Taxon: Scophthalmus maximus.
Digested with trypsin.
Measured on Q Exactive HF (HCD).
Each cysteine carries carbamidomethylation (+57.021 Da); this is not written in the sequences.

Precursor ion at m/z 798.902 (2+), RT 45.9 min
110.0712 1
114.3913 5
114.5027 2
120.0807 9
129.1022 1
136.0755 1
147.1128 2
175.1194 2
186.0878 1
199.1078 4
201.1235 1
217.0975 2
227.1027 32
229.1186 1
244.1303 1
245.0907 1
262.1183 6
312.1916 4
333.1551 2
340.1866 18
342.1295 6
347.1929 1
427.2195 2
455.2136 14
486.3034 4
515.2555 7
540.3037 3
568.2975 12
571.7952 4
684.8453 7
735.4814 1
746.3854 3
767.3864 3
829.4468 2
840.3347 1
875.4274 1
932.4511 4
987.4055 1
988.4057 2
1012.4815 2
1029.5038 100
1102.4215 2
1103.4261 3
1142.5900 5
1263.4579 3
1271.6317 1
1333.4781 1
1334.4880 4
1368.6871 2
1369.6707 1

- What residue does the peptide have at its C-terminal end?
  Arginine [R].

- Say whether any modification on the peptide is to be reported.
  No modifications to list.

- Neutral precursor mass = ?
  Multiplying (m/z − 1.00728) by 2 gives a neutral mass of 1595.789 Da.

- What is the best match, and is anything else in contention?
  LDPEIPGEMEPTIR
Certainty: 99%

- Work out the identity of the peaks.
  - y1, 175.1194
- int PT, 199.1078
- a2, 201.1235
- int PE, 227.1027
- b2, 229.1186
- int PTI, 312.1916
- int PEI, 340.1866
- int DPE, 342.1295
- a4, 427.2195
- b4, 455.2136
- y4, 486.3034
- y9^2, 515.2555
- a5, 540.3037
- b5, 568.2975
- y10^2, 571.7952
- y12^2, 684.8453
- y6, 746.3854
- y7, 875.4274
- y8, 932.4511
- y9-NH3, 1012.4815
- y9, 1029.5038
- y10, 1142.5900
- y11, 1271.6317
- y12, 1368.6871

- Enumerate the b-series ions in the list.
  b2, b4 and b5.

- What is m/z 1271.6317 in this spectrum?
  At m/z 1271.6317 the ion is y11, which denotes the last 11 residues (EIPGEMEPTIR), charge 1+.

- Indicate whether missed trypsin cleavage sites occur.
  Missed cleavages: none.

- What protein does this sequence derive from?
  Cystatin fetuin-B-type domain-containing protein (F2P81_005273, A0A6A4TFV0), residues 612 to 625; the same sequence is also encoded elsewhere (other genes: 2).